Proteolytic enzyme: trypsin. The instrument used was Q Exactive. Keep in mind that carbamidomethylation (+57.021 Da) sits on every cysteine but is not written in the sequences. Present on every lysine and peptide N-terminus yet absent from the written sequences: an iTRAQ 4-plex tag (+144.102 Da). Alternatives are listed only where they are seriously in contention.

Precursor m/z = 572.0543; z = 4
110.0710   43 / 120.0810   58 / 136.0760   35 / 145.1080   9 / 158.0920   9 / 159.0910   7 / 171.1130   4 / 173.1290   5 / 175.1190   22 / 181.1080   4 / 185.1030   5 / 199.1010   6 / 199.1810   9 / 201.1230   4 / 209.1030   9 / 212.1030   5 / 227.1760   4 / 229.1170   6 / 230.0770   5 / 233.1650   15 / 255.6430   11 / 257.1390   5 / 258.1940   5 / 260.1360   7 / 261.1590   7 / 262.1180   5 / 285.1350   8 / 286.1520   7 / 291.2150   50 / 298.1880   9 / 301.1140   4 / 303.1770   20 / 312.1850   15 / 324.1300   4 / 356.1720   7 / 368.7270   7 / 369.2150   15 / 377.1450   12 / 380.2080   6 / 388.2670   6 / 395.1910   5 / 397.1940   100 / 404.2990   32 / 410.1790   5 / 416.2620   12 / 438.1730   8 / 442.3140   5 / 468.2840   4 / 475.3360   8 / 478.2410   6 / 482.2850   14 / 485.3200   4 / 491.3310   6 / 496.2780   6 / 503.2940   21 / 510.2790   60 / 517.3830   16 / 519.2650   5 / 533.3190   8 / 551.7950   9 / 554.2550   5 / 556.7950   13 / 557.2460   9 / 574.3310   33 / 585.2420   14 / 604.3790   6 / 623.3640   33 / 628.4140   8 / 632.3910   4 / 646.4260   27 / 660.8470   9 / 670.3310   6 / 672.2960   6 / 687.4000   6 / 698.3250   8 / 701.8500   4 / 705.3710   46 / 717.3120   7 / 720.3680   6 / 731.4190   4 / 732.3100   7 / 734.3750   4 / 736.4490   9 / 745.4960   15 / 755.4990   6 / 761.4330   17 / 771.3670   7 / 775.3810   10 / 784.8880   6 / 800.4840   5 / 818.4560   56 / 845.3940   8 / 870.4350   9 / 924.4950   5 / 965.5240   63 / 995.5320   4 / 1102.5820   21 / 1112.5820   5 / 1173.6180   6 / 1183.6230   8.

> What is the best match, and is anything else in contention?
DHILLFNDAHFLMASLGAR - high, 99%

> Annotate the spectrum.
| m/z | ion |
|---|---|
| 110.0710 | immonium H |
| 120.0810 | immonium F |
| 145.1080 | intact tag |
| 158.0920 | y1-17 |
| 171.1130 | internal LG |
| 173.1290 | internal SL-28 |
| 175.1190 | y1 |
| 181.1080 | internal AH-28 |
| 199.1010 | b2^2+ |
| 199.1810 | internal IL-28 |
| 201.1230 | internal SL |
| 209.1030 | internal AH |
| 227.1760 | internal IL |
| 230.0770 | internal ND |
| 233.1650 | internal LF-28 |
| 255.6430 | b3^2+ |
| 257.1390 | internal HF-28 |
| 260.1360 | b1 |
| 261.1590 | internal LF |
| 262.1180 | internal FN |
| 285.1350 | internal HF |
| 286.1520 | y3-17 |
| 301.1140 | internal NDA |
| 303.1770 | y3 |
| 312.1850 | b4^2+ |
| 324.1300 | internal DAH |
| 356.1720 | internal AHF |
| 368.7270 | b5^2+ |
| 377.1450 | internal FND |
| 397.1940 | b2 |
| 416.2620 | y4 |
| 438.1730 | internal NDAH |
| 482.2850 | a3 |
| 503.2940 | y5 |
| 510.2790 | b3 |
| 551.7950 | y10^2+ |
| 556.7950 | b8^2+ |
| 574.3310 | y6 |
| 623.3640 | b4 |
| 660.8470 | b10^2+ |
| 701.8500 | y13^2+ |
| 705.3710 | y7 |
| 734.3750 | b11^2+ |
| 736.4490 | b5 |
| 775.3810 | y14^2+ |
| 818.4560 | y8 |
| 965.5240 | y9 |
| 1102.5820 | y10 |
| 1112.5820 | b8 |
| 1173.6180 | y11 |
| 1183.6230 | b9 |

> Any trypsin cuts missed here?
None present.

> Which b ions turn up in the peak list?
b1, b2, b3, b4, b5, b8, b9, b10 and b11.

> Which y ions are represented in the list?
y1, y3, y4, y5, y6, y7, y8, y9, y10, y11, y13 and y14.